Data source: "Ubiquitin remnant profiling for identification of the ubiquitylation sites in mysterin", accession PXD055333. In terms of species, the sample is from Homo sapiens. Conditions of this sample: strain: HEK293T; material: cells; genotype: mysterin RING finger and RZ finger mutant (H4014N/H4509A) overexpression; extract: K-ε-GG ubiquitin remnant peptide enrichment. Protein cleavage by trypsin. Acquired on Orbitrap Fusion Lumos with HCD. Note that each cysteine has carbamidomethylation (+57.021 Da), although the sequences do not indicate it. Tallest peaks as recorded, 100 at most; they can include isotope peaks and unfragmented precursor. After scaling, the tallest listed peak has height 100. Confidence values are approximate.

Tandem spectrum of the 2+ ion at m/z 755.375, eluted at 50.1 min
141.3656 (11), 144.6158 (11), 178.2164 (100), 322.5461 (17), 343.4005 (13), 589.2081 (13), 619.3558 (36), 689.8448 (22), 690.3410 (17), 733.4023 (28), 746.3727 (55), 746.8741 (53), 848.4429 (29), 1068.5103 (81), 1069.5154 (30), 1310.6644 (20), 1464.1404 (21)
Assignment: QAK(+114.04)GYDNPSFLR [highly likely, 90%]
Modified residues: a diglycine remnant of ubiquitin on K3 | Formula: C66H100N20O21 | Explained intensity: 60% | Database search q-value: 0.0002 | Source protein: Palmitoyltransferase ZDHHC17 (ZDHHC17, Q8IUH5) | Measured neutral mass: 1508.735 Da
Peak assignments: y9 = 1068.51 | parent-18^2 = 746.37 | parent-18^2 iso1 = 746.87 | y5 = 619.36 | y9 iso1 = 1069.52 | y7 = 848.44 | y6 = 733.40 | y10 = 1310.66